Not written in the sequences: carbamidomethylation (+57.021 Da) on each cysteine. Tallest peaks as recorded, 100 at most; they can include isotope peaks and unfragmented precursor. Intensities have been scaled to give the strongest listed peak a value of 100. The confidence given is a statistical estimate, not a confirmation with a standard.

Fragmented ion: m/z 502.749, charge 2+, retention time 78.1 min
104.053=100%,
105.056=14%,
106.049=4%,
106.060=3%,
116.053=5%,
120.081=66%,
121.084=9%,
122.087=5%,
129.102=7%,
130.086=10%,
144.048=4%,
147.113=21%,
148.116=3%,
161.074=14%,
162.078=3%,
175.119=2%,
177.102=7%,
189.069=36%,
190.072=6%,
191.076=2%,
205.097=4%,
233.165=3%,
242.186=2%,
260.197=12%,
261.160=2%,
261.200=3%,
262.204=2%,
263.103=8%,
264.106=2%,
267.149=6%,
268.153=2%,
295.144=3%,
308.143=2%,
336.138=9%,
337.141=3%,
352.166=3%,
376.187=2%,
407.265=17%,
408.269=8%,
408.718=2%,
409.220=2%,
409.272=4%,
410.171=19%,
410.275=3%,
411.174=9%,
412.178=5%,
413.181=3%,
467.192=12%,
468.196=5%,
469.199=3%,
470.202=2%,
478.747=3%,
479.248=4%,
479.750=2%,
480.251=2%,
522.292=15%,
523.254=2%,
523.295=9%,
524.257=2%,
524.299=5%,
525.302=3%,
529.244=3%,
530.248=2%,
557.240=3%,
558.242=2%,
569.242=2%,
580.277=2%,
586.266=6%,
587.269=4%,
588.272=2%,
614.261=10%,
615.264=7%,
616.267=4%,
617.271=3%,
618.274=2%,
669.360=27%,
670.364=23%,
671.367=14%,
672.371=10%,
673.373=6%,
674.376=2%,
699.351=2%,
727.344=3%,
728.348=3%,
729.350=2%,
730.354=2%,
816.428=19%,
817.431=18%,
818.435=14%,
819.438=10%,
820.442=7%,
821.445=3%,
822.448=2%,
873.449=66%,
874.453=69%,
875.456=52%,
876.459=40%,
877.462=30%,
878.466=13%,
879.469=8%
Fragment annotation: 147.113 y1 +K | 260.197 y2 +I | 407.265 y3 +F | 522.292 y4 +D | 669.360 y5 +F | 816.428 y6 +F | 408.718 y6++ | 873.449 y7 +G | 189.069 b2 +MG | 336.138 b3 +F | 129.102 y1-H2O | 130.086 y1-NH3 | 242.186 y2-H2O | 161.074 a2 | 308.143 a3 | 177.102 internal-GF-CO | 205.097 internal-GF | 233.165 internal-FI-CO | 261.160 internal-FI | 263.103 internal-FD | 267.149 internal-FF-CO | 295.144 internal-FF | 352.166 internal-GFF | 376.187 internal-DFI | 410.171 internal-FFD | 467.192 internal-GFFD | 523.254 internal-FDFI | 557.240 internal-FFDF | 104.053 M immonium | 120.081 F immonium | 105.056 M immonium iso1 | 106.060 M immonium iso2 | 121.084 F immonium iso1 | 148.116 y1 iso1 | 162.078 a2 iso1 | 190.072 b2 iso1 | 261.200 y2 iso1 | 264.106 internal-FD iso1 | 268.153 internal-FF-CO iso1 | 337.141 b3 iso1 | 408.269 y3 iso1 | 409.272 y3 iso2 | 411.174 internal-FFD iso1 | 412.178 internal-FFD iso2 | 468.196 internal-GFFD iso1 | 469.199 internal-GFFD iso2 | 523.295 y4 iso1 | 524.299 y4 iso2 | 525.302 y4 iso3 | 558.242 internal-FFDF iso1 | 670.364 y5 iso1 | 671.367 y5 iso2 | 672.371 y5 iso3 | 817.431 y6 iso1 | 818.435 y6 iso2 | 819.438 y6 iso3 | 874.453 y7 iso1 | 875.456 y7 iso2 | 876.459 y7 iso3
Suggested sequence: MGFFDFIK
Certainty: 99%
Mods: none
Explained intensity: 83%
Backbone bonds with an ion: 7 of 7
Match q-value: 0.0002
Observed mass: 1003.483 Da

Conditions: Proteins were proteolysed with trypsin. Instrument used: Orbitrap Fusion. Fragmentation used: HCD.